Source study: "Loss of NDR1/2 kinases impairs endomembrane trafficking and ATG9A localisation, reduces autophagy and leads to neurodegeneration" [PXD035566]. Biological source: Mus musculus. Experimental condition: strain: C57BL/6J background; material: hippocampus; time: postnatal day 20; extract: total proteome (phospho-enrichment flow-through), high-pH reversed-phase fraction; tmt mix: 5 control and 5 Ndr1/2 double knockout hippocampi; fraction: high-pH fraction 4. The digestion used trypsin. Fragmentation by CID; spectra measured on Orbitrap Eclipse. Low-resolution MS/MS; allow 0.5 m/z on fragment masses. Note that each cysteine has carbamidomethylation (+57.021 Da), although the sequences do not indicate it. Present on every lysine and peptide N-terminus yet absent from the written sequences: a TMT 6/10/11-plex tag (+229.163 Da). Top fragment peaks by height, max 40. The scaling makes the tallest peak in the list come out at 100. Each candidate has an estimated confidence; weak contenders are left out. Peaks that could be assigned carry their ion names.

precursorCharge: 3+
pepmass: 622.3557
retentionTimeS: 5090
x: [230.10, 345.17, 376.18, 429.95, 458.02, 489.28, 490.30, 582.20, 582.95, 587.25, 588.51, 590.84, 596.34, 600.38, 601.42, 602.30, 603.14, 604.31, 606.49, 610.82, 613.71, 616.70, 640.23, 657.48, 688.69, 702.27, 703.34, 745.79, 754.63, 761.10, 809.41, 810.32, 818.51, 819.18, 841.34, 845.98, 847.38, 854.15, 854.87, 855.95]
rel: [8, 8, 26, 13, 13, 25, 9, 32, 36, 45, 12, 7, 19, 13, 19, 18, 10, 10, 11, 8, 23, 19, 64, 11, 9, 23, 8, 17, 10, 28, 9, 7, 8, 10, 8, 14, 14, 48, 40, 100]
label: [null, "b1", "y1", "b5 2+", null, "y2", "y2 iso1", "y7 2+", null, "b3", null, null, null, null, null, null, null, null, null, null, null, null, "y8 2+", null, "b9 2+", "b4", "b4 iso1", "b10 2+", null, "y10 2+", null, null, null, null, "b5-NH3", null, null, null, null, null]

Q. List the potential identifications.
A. DLEDRYNQLLK (secure)

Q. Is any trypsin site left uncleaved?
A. The count is 1, after R5.

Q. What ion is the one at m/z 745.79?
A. m/z 745.79 is due to b10 2+, that is, the first 10 residues (DLEDRYNQLL), charge 2+.